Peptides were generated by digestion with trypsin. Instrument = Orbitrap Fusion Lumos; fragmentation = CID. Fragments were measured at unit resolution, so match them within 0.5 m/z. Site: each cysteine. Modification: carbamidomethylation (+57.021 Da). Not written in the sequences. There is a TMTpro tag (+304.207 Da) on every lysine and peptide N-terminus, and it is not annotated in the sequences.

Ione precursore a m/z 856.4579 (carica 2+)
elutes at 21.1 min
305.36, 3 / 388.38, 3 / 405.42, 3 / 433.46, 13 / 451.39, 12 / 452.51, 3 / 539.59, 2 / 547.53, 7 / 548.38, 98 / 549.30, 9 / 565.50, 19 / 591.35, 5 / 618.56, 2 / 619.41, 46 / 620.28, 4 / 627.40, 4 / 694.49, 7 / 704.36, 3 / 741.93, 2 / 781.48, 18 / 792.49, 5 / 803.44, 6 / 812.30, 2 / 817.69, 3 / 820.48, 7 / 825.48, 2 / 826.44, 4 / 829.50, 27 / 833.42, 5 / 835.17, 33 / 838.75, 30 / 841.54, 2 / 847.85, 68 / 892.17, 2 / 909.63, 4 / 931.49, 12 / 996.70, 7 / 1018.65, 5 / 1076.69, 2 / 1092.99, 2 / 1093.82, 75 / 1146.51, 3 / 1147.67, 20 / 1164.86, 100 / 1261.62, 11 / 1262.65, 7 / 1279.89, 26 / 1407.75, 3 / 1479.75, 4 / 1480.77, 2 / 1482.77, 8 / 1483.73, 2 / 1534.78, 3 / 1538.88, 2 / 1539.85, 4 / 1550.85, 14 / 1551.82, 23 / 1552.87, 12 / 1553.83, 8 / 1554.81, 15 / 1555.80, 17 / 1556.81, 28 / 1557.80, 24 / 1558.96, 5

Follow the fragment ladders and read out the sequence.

A precursor at m/z 856.4579 with charge 2+ means a neutral mass of 1710.901 Da.

The y-ion series, read from the C-terminus, with a start of 19.018 (water plus a proton):
y1 451.39: +432.37 = K(+304.21)
y2 565.50: +114.11 = N
y3 694.49: +128.99 = E
y4 781.48: +86.99 = S
y5 909.63: +128.15 = Q
y6 996.70: +87.07 = S
y7 1093.82: +97.12 = P
y8 1164.86: +71.04 = A
y9 1279.89: +115.03 = D
Last y -> MH+ (whole peptide): 432.02 = Q with the terminal +304.21

b ions read from the N-terminal end; the starting point is a proton (1.007):
b1 433.46: +432.45 = Q with the terminal +304.21
b2 548.38: +114.92 = D
b3 619.41: +71.03 = A
b5 803.44: +184.03 = tentatively A + L/I, or P + S, order unknown
b6 931.49: +128.05 = Q
b7 1018.65: +87.16 = S
b8 1147.67: +129.02 = E
b9 1261.62: +113.95 = N
MH+ - H2O - last b ion: 432.28 = K(+304.21)

The matching sequence is QDAPSQSENK, which has a calculated mass of 1710.903 Da.

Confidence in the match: high
Explained peaks: a(1) at 405.42; b(1) at 433.46; y(1) at 451.39; y(1) isotope at 452.51; b(2) at 548.38; b(2) isotope at 549.30; y(2) at 565.50; a(3) at 591.35; b(3) at 619.41; b(3) isotope at 620.28; y(3) at 694.49; y(4) at 781.48; b(5) at 803.44; precursor-H2O^2 at 847.85; y(5) at 909.63; b(6) at 931.49; y(6) at 996.70; b(7) at 1018.65; y(7)-NH3 at 1076.69; y(7) at 1093.82; b(8) at 1147.67; y(8) at 1164.86; b(9) at 1261.62; y(9) at 1279.89